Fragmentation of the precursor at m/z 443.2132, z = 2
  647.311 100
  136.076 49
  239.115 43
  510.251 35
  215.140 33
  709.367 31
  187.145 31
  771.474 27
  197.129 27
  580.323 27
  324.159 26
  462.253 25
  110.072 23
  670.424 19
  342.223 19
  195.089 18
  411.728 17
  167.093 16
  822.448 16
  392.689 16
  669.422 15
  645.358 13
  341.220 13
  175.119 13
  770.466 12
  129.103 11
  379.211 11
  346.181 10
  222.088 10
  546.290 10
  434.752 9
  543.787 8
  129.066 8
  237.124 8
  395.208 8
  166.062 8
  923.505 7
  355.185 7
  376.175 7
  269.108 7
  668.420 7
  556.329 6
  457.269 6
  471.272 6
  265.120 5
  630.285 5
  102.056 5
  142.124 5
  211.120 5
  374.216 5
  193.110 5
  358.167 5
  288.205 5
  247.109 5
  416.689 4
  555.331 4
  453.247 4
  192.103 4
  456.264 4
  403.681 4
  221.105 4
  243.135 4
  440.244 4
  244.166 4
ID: THHMFGR
ID confidence: 0.98
Mods: none
Theoretical neutral mass: 884.4075 Da
Error: +4.9 ppm
Matched intensity: 32%
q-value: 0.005
Stretches of unproven order: F5-G6
Fragment matches: 175.12: y1 +R; 379.21: y3 +FG; 510.25: y4 +M; 647.31: y5 +H; 324.16: y5^2+; 392.69: y6^2+ +H; 239.12: b2 +TH; 376.18: b3 +H; 630.29: y5-17; 221.11: b2-18; 358.17: b3-18; 211.12: a2; 110.07: imm. H

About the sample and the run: The biological material was derived from Desulfofundulus sp. TPOSR. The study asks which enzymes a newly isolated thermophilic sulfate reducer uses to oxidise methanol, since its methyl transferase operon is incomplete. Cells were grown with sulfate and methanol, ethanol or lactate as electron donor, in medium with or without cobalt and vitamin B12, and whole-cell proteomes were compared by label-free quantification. Sample conditions: strain: TPOSR (DSM 110707); genome: GCF_011393055.1; material: cells; treatment: lactate (20 mM) as electron donor; time: mid-exponential phase. Protein cleavage by trypsin. MS/MS on Orbitrap Exploris 480, fragmentation by HCD.